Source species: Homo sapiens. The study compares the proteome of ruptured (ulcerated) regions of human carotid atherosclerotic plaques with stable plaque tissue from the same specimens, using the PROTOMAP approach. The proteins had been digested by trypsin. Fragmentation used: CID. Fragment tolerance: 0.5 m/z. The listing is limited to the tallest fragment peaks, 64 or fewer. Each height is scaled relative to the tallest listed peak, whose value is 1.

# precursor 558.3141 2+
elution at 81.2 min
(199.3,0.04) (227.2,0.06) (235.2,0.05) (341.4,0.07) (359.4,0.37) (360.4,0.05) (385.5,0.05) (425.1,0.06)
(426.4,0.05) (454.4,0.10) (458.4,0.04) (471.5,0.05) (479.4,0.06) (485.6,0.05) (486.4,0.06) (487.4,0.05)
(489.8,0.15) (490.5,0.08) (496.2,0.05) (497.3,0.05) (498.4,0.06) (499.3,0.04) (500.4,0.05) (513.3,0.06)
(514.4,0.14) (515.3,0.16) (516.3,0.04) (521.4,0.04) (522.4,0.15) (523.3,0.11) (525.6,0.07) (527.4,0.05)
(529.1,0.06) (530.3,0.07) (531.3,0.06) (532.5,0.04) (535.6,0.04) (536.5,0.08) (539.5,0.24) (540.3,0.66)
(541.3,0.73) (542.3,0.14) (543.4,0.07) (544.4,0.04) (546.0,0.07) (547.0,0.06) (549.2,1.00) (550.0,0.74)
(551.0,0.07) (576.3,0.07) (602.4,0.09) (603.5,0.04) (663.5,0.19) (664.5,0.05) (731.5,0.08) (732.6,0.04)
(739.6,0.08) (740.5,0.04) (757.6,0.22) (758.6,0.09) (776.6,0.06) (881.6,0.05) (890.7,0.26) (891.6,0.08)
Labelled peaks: none made
Ranked matches: no confident match
Measured neutral mass: 1114.614 Da